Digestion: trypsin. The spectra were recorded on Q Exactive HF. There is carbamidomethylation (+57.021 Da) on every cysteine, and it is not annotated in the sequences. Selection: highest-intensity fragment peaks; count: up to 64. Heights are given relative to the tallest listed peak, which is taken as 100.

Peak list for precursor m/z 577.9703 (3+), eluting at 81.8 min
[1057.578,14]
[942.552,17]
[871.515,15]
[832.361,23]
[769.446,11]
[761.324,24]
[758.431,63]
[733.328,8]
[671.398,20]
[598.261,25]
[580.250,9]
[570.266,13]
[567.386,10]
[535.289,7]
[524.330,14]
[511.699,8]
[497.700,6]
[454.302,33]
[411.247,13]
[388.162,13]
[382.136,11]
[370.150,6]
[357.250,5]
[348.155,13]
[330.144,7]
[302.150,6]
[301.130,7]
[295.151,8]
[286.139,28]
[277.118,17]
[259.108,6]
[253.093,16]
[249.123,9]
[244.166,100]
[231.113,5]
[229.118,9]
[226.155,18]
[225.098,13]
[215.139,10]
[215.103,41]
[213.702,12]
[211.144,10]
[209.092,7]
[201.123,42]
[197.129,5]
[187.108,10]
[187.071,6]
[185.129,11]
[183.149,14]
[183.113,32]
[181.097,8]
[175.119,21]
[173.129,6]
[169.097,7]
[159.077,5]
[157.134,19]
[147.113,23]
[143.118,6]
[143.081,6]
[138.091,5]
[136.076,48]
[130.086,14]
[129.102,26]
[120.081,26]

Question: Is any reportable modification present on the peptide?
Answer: No, none to report.

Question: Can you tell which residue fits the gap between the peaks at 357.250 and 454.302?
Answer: Peak-to-peak difference 97.052; matches proline (P), residue mass 97.053.

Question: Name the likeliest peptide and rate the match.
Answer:
1) EVYSHYALSDIPLPK [0.99]

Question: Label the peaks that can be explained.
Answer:
y2 244.166
immonium Y 136.076
a2 201.123
y4 454.302
y1-H2O 129.102
b5-H2O 598.261
b6-H2O 761.324
y1 147.113
b7-H2O 832.361
y2-H2O 226.155
y1-NH3 130.086
internal YSH 388.162
y7 769.446
y5 567.386
b2 229.118
internal YSH-H2O 370.150
y3 357.250
Likely co-fragmented peptide: VDALSFIVHR [z=2] - y1 175.119, b2 215.103, b3 286.139, y3 411.247, y4 524.330, y5 671.398, y6 758.431, y7 871.515, y8 942.552, y9 1057.578